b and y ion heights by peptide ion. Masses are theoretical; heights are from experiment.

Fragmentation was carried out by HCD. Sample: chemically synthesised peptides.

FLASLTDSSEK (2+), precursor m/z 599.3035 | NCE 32
147.1128 2% y1+
261.1598 37% b2+
276.1554 2% y2+
332.1969 6% b3+
363.1874 5% y3+
419.2289 2% b4+
450.2195 13% y4+
565.2464 8% y5+
666.2941 24% y6+
779.3781 15% y7+
866.4102 40% y8+
937.4473 100% y9+
1050.5314 9% y10+

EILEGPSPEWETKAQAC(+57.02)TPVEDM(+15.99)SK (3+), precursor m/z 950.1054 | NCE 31
147.1128 3% y1+
234.1448 7% y2+
243.1339 100% b2+
356.2180 18% b3+
381.1802 20% y3+
411.1891 12% y7++
485.2606 7% b4+
496.2072 18% y4+
625.2498 21% y5+
724.3182 4% y6+
740.8422 5% y13++
791.3660 7% y14++
821.3710 54% y7+
855.8873 4% y15++
922.4186 14% y8+
948.9269 11% y16++
952.4622 2% b9+
1013.4482 5% y17++
1061.9746 31% y18++
1082.4492 9% y9+
1105.4906 6% y19++
1153.4863 21% y10+
1154.0170 13% y20++
1182.5277 28% y21++
1247.0491 6% y22++
1281.5449 6% y11+
1303.5911 7% y23++
1352.5820 13% y12+
1480.6770 4% y13+
1581.7247 4% y14+

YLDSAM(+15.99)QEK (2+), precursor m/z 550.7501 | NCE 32
147.1128 4% y1+
276.1554 3% y2+
277.1547 23% b2+
392.1816 7% b3+
404.2140 8% y3+
551.2494 12% y4+
622.2865 10% y5+
709.3185 26% y6+
824.3455 100% y7+
825.3447 27% b7+
937.4295 19% y8+

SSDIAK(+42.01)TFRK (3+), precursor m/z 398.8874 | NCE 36
147.1128 5% y1+
175.0713 24% b2+
290.0983 4% b3+
303.2139 5% y2+
361.2214 18% y5++
396.7400 21% y6++
450.2823 19% y3+
453.2820 4% y7++
551.3300 77% y4+
721.4355 50% y5+
792.4727 100% y6+
905.5567 10% y7+

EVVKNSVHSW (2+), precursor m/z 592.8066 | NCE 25
205.0972 67% y1+
229.1183 45% b2+
292.1292 72% y2+
328.1867 15% b3+
429.1881 35% y3+
447.2456 76% b8++
478.7511 60% y8++
490.7616 100% b9++
528.2853 18% y9++
570.3246 5% b5+
615.2885 14% y5+
657.3566 4% b6+
729.3315 46% y6+
756.4250 31% b7+
857.4265 59% y7+
893.4839 51% b8+
956.4948 50% y8+

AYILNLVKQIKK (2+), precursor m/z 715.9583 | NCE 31
147.1128 21% y1+
235.1077 90% b2+
275.2078 21% y2+
348.1918 100% b3+
388.2918 6% y3+
461.2758 47% b4+
485.8240 16% y8++
516.3504 17% y4+
542.3661 41% y9++
598.9081 49% y10++
680.4398 11% y11++
915.5662 4% b8+
970.6407 98% y8+
1043.6248 3% b9+
1083.7249 78% y9+
1156.7089 9% b10+
1196.8090 24% y10+
1284.8038 2% b11+

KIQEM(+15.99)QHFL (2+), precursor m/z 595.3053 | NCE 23
242.1863 5% b2+
279.1703 21% y2+
370.2449 3% b3+
416.2292 8% y3+
456.2238 69% b7++
474.7158 2% y7++
499.2875 7% b4+
529.7581 100% b8++
531.2579 6% y8++
544.2878 3% y4+
691.3232 8% y5+
774.3815 8% b6+
820.3658 11% y6+
911.4404 27% b7+
948.4244 25% y7+
1061.5084 17% y8+

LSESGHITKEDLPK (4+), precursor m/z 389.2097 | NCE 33
147.1128 36% y1+
201.1234 9% b2+
244.1656 100% y2+
357.2496 18% y3+
365.2107 2% y6++
379.8803 2% y10+++
415.7346 4% y7++
472.2766 13% y4+
474.2195 7% b5+
477.2562 8% b9++
540.8060 15% y9++
569.3168 9% y10++
599.2910 3% b11++
601.3192 17% y5+
611.2784 3% b6+
612.8328 37% y11++
677.3541 7% y12++
724.3624 4% b7+
729.4141 12% y6+
830.4618 33% y7+
943.5459 19% y8+
953.5051 4% b9+

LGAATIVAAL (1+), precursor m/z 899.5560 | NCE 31
132.1019 4% y1+
171.1128 17% b2+
203.1390 11% y2+
242.1499 40% b3+
274.1761 6% y3+
313.1870 51% b4+
373.2445 9% y4+
414.2347 100% b5+
486.3286 6% y5+
527.3188 68% b6+
626.3872 40% b7+
697.4243 28% b8+
768.4614 11% b9+

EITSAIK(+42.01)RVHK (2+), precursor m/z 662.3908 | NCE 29
147.1128 30% y1+
243.1339 39% b2+
284.1717 37% y2+
344.1816 8% b3+
383.2401 4% y3+
447.2876 3% y7++
471.2744 3% b8++
490.8036 23% y8++
502.2508 11% b5+
539.3412 16% y4+
541.3275 100% y9++
589.3380 61% b10++
597.8695 21% y10++
709.4468 35% y5+
822.5308 36% y6+
893.5679 36% y7+
941.5414 15% b8+
980.6000 39% y8+
1040.6099 44% b9+
1081.6477 74% y9+
1177.6688 19% b10+

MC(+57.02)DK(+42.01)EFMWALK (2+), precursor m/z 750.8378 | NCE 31
147.1128 35% y1+
260.1969 39% y2+
292.0784 50% b2+
331.2340 48% y3+
407.1053 16% b3+
517.3133 52% y4+
547.7888 3% y8++
577.2109 12% b4+
648.3538 38% y5+
685.3176 34% y10++
706.2535 10% b5+
795.4222 62% y6+
853.3219 15% b6+
924.4648 67% y7+
984.3624 7% b7+
1094.5703 41% y8+
1170.4417 3% b8+
1209.5973 100% y9+
1369.6279 26% y10+

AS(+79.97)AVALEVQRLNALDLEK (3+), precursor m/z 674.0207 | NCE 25
147.1128 1% y1+
239.0428 2% b2+
310.0799 1% b3+
389.2395 3% y3+
409.1483 5% b4+
480.1854 1% b5+
536.3115 4% y9++
600.3408 5% y10++
617.3505 1% y5+
649.8750 15% y11++
688.3876 2% y6+
714.3963 37% y12++
770.9383 43% y13++
802.4305 3% y7+
806.4568 100% y14++
855.9911 25% y15++
891.5096 12% y16++
975.0088 1% y17++

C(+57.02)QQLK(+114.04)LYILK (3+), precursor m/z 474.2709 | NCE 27
147.1128 31% y1+
260.1969 40% y2+
268.6758 3% y4++
289.0965 26% b2+
325.2178 3% y5++
373.2809 29% y3+
386.6922 13% b5++
417.1551 51% b3+
443.2342 4% b6++
446.2867 23% y6++
502.8288 9% y7++
524.7659 6% b7++
530.2391 49% b4+
536.3442 83% y4+
566.8581 1% y8++
581.3079 3% b8++
649.4283 100% y5+
772.3770 10% b5+
885.4611 6% b6+
891.5662 8% y6+
1048.5244 4% b7+
1161.6085 2% b8+